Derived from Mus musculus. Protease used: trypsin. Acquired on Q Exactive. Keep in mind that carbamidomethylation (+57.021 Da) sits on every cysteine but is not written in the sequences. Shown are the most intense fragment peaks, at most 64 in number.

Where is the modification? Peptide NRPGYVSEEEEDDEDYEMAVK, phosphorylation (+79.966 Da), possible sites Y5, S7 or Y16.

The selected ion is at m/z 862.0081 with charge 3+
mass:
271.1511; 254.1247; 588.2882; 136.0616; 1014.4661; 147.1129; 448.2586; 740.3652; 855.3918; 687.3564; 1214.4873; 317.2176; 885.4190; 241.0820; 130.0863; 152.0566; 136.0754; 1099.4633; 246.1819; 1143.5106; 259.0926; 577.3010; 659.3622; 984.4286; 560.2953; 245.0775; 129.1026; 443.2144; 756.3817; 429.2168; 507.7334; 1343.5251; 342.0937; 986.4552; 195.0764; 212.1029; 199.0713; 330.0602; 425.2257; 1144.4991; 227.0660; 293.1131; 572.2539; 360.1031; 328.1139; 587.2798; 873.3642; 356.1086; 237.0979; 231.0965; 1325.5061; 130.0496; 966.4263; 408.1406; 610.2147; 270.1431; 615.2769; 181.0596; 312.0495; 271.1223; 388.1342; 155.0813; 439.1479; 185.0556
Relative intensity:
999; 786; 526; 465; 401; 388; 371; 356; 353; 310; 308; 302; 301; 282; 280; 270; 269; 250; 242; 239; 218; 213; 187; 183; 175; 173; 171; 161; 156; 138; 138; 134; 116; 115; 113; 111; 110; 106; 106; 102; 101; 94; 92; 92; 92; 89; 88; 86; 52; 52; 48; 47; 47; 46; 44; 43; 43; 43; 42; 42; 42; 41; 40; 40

Putting the modification on S7 matches b5 at 588.2882 and b6 at 687.3564; putting it on Y5 does not. Ion(s) y6 at 740.3652, y7 at 855.3918 and y10 at 1214.4873: match for S7, no match for Y16. Site assignment: S7 (NRPGYVS[Phospho]EEEEDDEDYEMAVK).

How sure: 99%
Explained peaks: 129.1026: y1-H2O; 130.0863: y1-NH3; 136.0754: immonium Y; 147.1129: y1; 155.0813: internal PG; 227.0660: internal ED-H2O; 231.0965: internal EE-CO; 241.0820: internal EE-H2O; 245.0775: internal ED; 246.1819: y2; 254.1247: b2-NH3; 259.0926: internal EE; 271.1511: b2; 293.1131: internal YE; 317.2176: y3; 342.0937: internal EDD-H2O; 360.1031: internal EDD; 388.1342: internal EEE; 408.1406: internal EDY; 425.2257: b4; 443.2144: b8-H3PO4^2; 448.2586: y4; 507.7334: b9-H3PO4^2; 560.2953: a5; 572.2539: b10-H3PO4^2; 577.3010: y5; 588.2882: b5; 659.3622: a6; 687.3564: b6; 740.3652: y6; 756.3817: b7-H3PO4; 855.3918: y7; 885.4190: b8-H3PO4; 966.4263: y8-H2O; 984.4286: y8; 1014.4661: b9-H3PO4; 1099.4633: y9; 1143.5106: b10-H3PO4; 1214.4873: y10; 1343.5251: y11